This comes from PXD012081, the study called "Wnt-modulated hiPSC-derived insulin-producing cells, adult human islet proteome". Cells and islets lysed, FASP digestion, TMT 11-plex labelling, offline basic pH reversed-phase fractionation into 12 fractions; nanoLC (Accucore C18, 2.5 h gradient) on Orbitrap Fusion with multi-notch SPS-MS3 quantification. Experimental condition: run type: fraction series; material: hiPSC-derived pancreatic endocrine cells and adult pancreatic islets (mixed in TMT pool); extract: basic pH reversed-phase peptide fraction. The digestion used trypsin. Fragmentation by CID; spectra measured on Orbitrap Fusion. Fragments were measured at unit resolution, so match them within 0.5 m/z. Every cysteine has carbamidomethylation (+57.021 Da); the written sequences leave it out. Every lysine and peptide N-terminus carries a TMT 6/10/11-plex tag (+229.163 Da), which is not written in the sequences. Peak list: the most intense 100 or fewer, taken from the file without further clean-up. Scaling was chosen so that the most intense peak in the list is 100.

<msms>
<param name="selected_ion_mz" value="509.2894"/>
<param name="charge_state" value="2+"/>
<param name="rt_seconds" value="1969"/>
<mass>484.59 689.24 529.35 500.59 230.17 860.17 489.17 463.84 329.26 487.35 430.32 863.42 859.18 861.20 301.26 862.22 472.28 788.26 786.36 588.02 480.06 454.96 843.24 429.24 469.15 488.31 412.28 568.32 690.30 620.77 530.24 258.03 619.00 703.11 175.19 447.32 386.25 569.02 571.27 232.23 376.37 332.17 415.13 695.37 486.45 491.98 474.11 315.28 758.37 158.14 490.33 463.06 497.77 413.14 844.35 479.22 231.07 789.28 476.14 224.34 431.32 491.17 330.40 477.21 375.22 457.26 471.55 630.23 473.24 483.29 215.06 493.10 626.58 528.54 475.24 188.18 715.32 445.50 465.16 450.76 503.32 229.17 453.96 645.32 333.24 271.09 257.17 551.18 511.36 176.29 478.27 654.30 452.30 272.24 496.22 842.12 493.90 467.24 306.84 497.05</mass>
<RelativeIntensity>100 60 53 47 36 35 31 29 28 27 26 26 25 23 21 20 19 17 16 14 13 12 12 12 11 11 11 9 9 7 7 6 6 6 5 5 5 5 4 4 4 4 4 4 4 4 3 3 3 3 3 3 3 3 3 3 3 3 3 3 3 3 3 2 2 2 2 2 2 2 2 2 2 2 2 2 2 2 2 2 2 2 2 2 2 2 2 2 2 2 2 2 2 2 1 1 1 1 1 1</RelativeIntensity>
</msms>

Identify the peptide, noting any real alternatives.
VTVPCGR
Certainty: secure

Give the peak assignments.
175.19 y1; 232.23 y2; 489.17 y4; 588.02 y5; 689.24 y6; 329.26 b1; 430.32 b2; 529.35 b3; 786.36 b5; 843.24 b6; 215.06 y2-NH3; 571.27 y5-NH3; 412.28 b2-H2O; 301.26 a1; 500.59 prec-H2O²⁺; 413.14 b2-H2O M+1; 431.32 b2 M+1; 490.33 y4 M+1; 530.24 b3 M+1; 690.30 y6 M+1; 844.35 b6 M+1

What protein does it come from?
NF-X1-type zinc finger protein NFXL1 (NFXL1, Q6ZNB6), residues 535 to 541.

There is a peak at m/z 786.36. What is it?
m/z 786.36 is due to b5, that is, the first 5 residues (VTVPC), charge 1+.

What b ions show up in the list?
b1, b2, b3, b5 and b6.

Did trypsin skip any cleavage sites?
No, none.